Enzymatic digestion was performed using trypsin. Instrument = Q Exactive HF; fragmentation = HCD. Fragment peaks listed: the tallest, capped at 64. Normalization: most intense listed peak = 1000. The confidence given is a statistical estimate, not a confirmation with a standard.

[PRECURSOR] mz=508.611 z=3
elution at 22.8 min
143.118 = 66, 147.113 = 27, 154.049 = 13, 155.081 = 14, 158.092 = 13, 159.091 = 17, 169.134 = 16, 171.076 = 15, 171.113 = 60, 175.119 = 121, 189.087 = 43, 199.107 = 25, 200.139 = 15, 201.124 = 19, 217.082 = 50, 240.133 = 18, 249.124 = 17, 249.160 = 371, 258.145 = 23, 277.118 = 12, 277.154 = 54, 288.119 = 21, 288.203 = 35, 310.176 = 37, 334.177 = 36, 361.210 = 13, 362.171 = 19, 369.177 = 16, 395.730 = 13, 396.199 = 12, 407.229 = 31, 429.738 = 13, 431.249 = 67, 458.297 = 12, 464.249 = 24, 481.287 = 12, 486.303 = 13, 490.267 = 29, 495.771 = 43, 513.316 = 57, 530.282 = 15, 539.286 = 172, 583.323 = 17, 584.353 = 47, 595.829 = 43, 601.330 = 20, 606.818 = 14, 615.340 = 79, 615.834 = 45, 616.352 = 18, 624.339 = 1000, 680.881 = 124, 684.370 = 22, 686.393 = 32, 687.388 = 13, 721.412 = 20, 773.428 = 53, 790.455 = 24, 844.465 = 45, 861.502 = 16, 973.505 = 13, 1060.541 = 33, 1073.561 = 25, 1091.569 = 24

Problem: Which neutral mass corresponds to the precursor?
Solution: Take the m/z, subtract 1.00728, multiply what remains by 3, and you get 1522.811 Da.

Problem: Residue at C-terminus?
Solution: Arginine, symbol R.

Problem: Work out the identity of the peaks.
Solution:
- 143.118: int(IG-CO)
- 158.092: y1-NH3
- 171.076: int(ST-H2O)
- 171.113: int(IG)
- 175.119: y1
- 189.087: int(ST)
- 201.124: int(LS)
- 217.082: int(SE)
- 240.133: int(GLS-H2O)
- 249.160: a2
- 258.145: int(GLS)
- 277.154: b2
- 288.119: int(SEA)
- 334.177: b3
- 395.730: y7++
- 431.249: y8++
- 495.771: y9++
- 530.282: y10-H2O++
- 539.286: y10++
- 595.829: y11++
- 615.340: y12-H2O++
- 624.339: y12++
- 680.881: y13++
- 686.393: y6-NH3
- 773.428: y7-NH3
- 790.455: y7
- 844.465: y8-NH3
- 973.505: y9-NH3
- 1060.541: y10-NH3

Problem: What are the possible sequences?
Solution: YIGLSEASASTIRR
Certainty: 0.99

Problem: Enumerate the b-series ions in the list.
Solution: b2 and b3.